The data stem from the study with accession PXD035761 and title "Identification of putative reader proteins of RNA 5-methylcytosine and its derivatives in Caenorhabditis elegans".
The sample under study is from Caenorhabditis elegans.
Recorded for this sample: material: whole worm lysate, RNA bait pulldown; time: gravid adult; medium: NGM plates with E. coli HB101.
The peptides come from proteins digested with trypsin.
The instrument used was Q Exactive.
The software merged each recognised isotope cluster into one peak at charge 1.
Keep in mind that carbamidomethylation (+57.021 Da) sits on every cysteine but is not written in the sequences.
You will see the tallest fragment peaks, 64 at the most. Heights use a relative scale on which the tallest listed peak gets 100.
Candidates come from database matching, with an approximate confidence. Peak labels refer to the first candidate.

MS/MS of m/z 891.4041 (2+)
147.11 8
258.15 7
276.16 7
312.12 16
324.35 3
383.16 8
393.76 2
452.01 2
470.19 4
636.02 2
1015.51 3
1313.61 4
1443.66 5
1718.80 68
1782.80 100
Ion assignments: 147.11: y1 +K, 276.16: y2 +E, 312.12: b3 +[Gln->pyro-Glu]-QEA, 383.16: b4 +A, 470.19: b5 +S, 258.15: y2-H2O
Shortlist:
  [Gln->pyro-Glu]-QEAASSFGDDRM[Oxidation]LVEK 0.90
Elemental formula: C74H116N20O29S | Theoretical neutral mass: 1780.7938 Da | Mass error: -0.1 ppm | Share of listed intensity explained: 21% | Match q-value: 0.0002 | Order taken from the database: Q1-A3, S6-V14